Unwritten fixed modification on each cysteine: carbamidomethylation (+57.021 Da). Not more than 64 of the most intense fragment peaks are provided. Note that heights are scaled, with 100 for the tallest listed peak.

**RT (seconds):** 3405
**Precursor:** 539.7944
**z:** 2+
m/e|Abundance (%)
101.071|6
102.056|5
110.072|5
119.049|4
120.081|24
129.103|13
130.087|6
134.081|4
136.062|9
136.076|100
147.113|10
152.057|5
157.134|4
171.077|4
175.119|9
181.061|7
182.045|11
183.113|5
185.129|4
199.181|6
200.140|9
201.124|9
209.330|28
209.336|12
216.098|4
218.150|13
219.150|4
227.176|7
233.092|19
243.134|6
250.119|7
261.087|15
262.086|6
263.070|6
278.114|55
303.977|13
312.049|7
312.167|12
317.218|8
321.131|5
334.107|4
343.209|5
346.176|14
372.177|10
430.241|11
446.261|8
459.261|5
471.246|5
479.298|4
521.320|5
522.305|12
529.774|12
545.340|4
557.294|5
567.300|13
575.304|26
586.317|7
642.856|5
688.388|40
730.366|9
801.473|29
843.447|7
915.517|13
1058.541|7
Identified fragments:
147.113	y(1)
218.150	y(2)
317.218	y(3)
446.261	y(4)
575.304	y(5)
688.388	y(6)
801.473	y(7)
915.517	y(8)
278.114	b(2)
129.103	y(1)-H2O
130.087	y(1)-NH3
200.140	y(2)-H2O
201.124	y(2)-NH3
557.294	y(5)-H2O
261.087	b(2)-NH3
250.119	a(2)
199.181	IL-CO internal
227.176	IL internal
243.134	LE internal
372.177	LEE internal
471.246	LEEV internal
102.056	imm. E
136.076	imm. Y
Match: YNILEEVAK [0.99]
Monoisotopic mass: 1077.5706 Da
Mass error: +3.4 ppm
Matched intensity: 54%
Bonds covered: 8 of 8
Source protein: Nitric oxide synthase 1 (Nos1, Q9Z0J4)
Neutral mass: 1077.574 Da
Residues the ladder does not order: none

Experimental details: The sample is from Mus musculus. Conditions of this sample: material: brain hemisphere dissociated cells; genotype: wild type (R6/2 littermate); treatment: UV cross-linked (254 nm); extract: oligo(dT) pull-down of RNA-bound peptides; method: Q Exactive HF, C18 nanoLC, DDA. Enzymatic digestion was performed using trypsin. The fragments were produced by HCD.